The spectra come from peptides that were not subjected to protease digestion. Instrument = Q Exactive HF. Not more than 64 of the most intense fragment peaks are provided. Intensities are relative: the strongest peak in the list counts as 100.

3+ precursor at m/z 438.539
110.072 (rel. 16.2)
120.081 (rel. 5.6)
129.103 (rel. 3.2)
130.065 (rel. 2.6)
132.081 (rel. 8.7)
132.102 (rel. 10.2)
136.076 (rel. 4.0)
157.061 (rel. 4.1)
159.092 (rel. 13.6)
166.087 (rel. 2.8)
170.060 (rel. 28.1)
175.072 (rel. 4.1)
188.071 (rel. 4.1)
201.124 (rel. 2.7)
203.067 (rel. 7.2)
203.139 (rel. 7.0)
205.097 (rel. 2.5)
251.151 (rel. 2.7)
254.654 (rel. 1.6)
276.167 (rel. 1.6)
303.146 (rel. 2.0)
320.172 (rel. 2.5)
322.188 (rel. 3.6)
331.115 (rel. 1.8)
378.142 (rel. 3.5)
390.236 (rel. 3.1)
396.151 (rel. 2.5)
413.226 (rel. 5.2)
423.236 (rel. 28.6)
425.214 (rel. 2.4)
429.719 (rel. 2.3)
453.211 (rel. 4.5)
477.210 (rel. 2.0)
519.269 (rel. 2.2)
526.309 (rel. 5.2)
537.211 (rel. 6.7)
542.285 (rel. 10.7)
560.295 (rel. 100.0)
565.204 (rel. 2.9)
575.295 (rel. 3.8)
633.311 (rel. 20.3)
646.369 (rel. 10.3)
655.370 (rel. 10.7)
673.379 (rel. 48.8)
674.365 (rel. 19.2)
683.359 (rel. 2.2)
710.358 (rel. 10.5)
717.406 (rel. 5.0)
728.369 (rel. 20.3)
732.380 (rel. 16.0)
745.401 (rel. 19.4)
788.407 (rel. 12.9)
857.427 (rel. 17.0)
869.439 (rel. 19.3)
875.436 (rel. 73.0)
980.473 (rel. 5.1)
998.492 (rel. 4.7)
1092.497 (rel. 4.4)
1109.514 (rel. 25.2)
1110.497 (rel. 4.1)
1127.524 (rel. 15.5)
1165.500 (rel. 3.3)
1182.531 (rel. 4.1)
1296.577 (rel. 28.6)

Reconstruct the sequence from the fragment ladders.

A neutral mass of 1312.595 Da follows from the precursor at m/z 438.539 with charge 3+.

y-ion ladder, read starting at the C-terminus, from H2O plus a proton (19.018):
y1 205.097: +186.079 = W
y ion 519.269: +314.172 = a mass that would fit K + W
y ion 633.311: +114.042 = N
y ion 732.380: +99.069 = V
y ion 869.439: +137.059 = H
y ion 1127.524: +258.085 = tentatively E + E
How far from the last y ion to MH+? 186.08 = W

Reading, N- to C-terminus: W<258.085>HVN<314.172>W (unresolved stretches are given as masses).

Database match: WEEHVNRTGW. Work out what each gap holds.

The gap of 258.085 is EE, calculated 258.085.
The gap of 314.172 is RTG, calculated 314.170.
The peptide's calculated mass is 1312.595 Da.

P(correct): 0.99
Peak identities:
110.072 → Imm-H
159.092 → Imm-W
205.097 → y1
378.142 → internal EEH-H2O
396.151 → internal EEH
519.269 → y4
633.311 → y5
732.380 → y6
869.439 → y7
980.473 → y8-H2O
1092.497 → b9-NH3
1109.514 → b9
1110.497 → y9-NH3
1127.524 → y9